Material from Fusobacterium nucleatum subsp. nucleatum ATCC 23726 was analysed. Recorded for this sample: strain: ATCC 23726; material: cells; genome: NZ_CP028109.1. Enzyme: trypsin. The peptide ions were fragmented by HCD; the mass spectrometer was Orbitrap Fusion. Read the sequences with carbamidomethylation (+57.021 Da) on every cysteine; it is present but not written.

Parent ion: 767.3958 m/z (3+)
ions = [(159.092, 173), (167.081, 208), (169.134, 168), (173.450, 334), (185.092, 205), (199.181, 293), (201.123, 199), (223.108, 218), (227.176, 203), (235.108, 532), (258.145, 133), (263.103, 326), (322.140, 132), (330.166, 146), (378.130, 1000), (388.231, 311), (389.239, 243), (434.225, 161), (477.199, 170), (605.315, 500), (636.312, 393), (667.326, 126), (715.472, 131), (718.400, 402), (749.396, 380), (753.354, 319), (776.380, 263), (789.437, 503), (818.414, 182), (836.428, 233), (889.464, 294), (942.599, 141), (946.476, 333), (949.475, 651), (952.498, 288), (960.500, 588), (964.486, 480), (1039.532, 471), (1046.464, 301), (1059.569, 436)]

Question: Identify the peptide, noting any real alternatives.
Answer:
#1 AANELHISQPSLSYAISELEK: 0.99

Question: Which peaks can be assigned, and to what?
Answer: y2-H2O at 258.145, internal SYA at 322.140, internal ISE at 330.166, y3 at 389.239, y5 at 605.315, b6 at 636.312, y6 at 718.400, b7 at 749.396, y7 at 789.437, b8-H2O at 818.414, b8 at 836.428, b9-H2O at 946.476, y8 at 952.498, b9 at 964.486, y9 at 1039.532
Probable co-eluting peptide: DFDVVAINDLTDAK/2 at m/z 768.39, with b2 at 263.103, b3 at 378.130, y4 at 434.225, b4 at 477.199, y7 at 776.380, y8 at 889.464, y9 at 960.500, y10 at 1059.569